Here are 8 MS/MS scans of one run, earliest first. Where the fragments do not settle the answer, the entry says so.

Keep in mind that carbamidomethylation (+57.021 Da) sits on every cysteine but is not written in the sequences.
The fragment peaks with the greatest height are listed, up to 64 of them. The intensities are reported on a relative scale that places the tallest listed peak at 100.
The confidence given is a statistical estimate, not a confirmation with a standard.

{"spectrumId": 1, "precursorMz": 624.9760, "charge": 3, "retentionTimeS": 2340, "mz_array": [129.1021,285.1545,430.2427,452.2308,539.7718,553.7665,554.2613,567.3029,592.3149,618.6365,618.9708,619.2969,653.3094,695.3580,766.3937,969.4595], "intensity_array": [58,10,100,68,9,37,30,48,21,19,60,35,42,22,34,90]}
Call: RAEPLSEADHAQHPTGR selected as M+1 - likely, 65% / RAEPLTDADHAQHPTGR selected as M+1 - long shot, 25%
More than one sequence is compatible with the scan.
Labelled peaks for the leading candidate:
m/z 430.2427: y(4)
m/z 452.2308: y(8)++
m/z 553.7665: b(10)++
m/z 567.3029: y(5)
m/z 618.6365: prec-H2O+++
m/z 618.9708: prec-NH3+++
m/z 653.3094: b(12)++
m/z 695.3580: y(6)
m/z 766.3937: y(7)
m/z 969.4595: b(9)

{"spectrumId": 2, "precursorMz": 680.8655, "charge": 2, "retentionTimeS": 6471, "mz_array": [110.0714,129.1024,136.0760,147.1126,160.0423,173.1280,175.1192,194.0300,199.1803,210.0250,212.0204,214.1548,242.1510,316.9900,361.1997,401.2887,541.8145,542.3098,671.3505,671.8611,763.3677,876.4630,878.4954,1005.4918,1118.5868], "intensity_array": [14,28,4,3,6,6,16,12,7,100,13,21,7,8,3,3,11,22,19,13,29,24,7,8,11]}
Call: QLLELSANSQTR selected as M+1 - very likely, 90%
From protein: Metal ABC transporter substrate-binding protein (PP_3804, Q88GC0)
Taxon: Pseudomonas putida
Labelled peaks:
m/z 175.1192: y(1)
m/z 214.1548: a(2)
m/z 242.1510: b(2)
m/z 671.3505: prec-H2O++
m/z 671.8611: prec-NH3++
m/z 763.3677: y(7)
m/z 876.4630: y(8)
m/z 1005.4918: y(9)
m/z 1118.5868: y(10)

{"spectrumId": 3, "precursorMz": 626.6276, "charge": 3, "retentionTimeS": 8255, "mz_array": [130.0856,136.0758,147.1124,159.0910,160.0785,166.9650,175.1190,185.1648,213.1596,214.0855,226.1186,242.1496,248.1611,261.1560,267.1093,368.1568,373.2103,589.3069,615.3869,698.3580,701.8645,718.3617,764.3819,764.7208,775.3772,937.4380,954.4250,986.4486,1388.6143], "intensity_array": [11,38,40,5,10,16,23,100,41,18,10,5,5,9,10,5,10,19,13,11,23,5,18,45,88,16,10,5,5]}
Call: MTQKPDQCLGEWIDR selected as M+1 - very likely, 90%
Labelled peaks:
m/z 159.0910: imm(W)
m/z 175.1190: y(1)
m/z 589.3069: y(4)
m/z 718.3617: y(5)
m/z 775.3772: y(6)
m/z 1388.6143: y(11)

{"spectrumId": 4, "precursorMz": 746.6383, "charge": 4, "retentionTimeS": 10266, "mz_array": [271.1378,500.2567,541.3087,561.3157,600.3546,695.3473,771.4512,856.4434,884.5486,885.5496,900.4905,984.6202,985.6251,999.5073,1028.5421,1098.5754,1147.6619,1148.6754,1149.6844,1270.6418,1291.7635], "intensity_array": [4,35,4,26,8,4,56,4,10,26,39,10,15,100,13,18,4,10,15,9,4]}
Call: VRFASPLEQQNPATSASVVPMMVHVTGK selected as M+2 - very likely, 85%
From protein: Uncharacterized protein (PP_1246, Q88NG3)
Taxon: Pseudomonas putida
Labelled peaks:
m/z 500.2567: y(9)++
m/z 541.3087: y(5)
m/z 561.3157: b(5)
m/z 771.4512: b(7)
m/z 856.4434: y(17)++
m/z 900.4905: b(8)
m/z 999.5073: y(9)
m/z 1028.5421: b(9)
m/z 1098.5754: y(10)
m/z 1270.6418: b(11)

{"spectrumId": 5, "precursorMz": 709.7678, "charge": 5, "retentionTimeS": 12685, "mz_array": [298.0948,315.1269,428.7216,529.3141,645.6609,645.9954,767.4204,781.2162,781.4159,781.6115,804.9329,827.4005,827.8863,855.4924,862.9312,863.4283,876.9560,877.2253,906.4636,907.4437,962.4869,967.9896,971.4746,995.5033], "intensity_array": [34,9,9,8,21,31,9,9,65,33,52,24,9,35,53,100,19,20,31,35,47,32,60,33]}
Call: CHSQALTIKLNKDVPIADIEGMISQHNPWVK selected as M+2 - long shot, 20% / CHSQALTIKLNKDVPLADIEGMISQHNPWVK selected as M+2 - long shot, 20% / CHSQALTIKLN[+0.9840]KDVPIADIEGMISQHNPWVK selected as M+1 - long shot, 10%
Labelled peaks for the leading candidate:
m/z 298.0948: b(2)
m/z 529.3141: y(4)
m/z 645.6609: y(17)+++
m/z 645.9954: y(17)+++ iso1
m/z 804.9329: b(14)++
m/z 827.4005: y(14)++
m/z 862.9312: y(15)++
m/z 863.4283: y(15)++ iso1
m/z 967.9896: y(17)++
m/z 995.5033: y(8)

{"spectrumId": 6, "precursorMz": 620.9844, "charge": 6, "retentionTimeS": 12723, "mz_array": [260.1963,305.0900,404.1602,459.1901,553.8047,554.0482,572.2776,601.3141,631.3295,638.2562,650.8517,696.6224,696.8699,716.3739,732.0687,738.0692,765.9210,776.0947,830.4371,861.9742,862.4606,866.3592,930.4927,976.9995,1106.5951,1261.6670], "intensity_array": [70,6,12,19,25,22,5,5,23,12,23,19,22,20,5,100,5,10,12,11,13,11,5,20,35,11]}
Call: SCGVSFLDAPTEMLPAALHYLGKPTDSTKKEDLK selected as M+1 - very likely, 90%
From protein: Spermidine/putrescine ABC transporter-periplasmic subunit (spuD, Q88CJ9)
Taxon: Pseudomonas putida
Labelled peaks:
m/z 260.1963: y(2)
m/z 305.0900: b(3)
m/z 404.1602: b(4)
m/z 459.1901: internal PTEM
m/z 631.3295: y(11)++
m/z 638.2562: b(6)
m/z 738.0692: y(20)+++
m/z 861.9742: y(15)++
m/z 862.4606: y(23)+++
m/z 866.3592: b(8)
m/z 930.4927: y(16)++
m/z 1106.5951: y(20)++
m/z 1261.6670: y(11)

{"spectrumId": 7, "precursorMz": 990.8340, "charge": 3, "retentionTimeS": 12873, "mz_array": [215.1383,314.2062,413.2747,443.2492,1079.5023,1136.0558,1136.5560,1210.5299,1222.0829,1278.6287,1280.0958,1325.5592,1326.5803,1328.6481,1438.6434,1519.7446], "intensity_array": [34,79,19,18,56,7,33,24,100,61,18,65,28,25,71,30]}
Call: TVLVLGDIGELGQWAEEGHRQVGDYAR selected as M+2 - toss-up, 60%
Labelled peaks:
m/z 314.2062: b(3)
m/z 413.2747: b(4)
m/z 1079.5023: y(19)++
m/z 1136.0558: y(20)++
m/z 1136.5560: b(21)-NH3++
m/z 1222.0829: y(22)++
m/z 1278.6287: y(23)++

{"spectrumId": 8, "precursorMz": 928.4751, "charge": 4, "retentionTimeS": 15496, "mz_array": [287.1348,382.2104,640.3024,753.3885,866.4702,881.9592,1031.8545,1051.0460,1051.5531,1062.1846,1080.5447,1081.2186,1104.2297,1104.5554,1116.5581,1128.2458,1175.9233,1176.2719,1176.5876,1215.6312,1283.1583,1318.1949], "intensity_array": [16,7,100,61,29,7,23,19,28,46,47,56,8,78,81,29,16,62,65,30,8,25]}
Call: ALGSAAFDGDGLATYAKPFVDKGELVSYLLGTYSGR selected as M+1 - very likely, 90%
From protein: Regulatory protease (pmbA, Q88PA8)
Taxon: Pseudomonas putida
Labelled peaks:
m/z 287.1348: internal GSAA
m/z 382.2104: b(5)-H2O
m/z 640.3024: y(6)
m/z 753.3885: y(7)
m/z 866.4702: y(8)
m/z 1051.0460: y(19)++
m/z 1051.5531: y(19)++ iso1
m/z 1080.5447: y(30)+++
m/z 1104.2297: y(31)+++
m/z 1104.5554: y(31)+++ iso1
m/z 1116.5581: y(10)
m/z 1175.9233: y(34)+++
m/z 1215.6312: y(11)
m/z 1318.1949: y(24)++

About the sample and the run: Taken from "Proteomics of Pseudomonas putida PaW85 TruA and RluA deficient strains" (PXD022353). The sample originates from Pseudomonas putida KT2440. Sample conditions: strain: PaW85 (KT2440 isogenic); material: whole cells; genotype: truA deletion; medium: M9 glucose + casamino acids; time: mid-log phase. Enzyme: trypsin. Acquired on LTQ Orbitrap XL.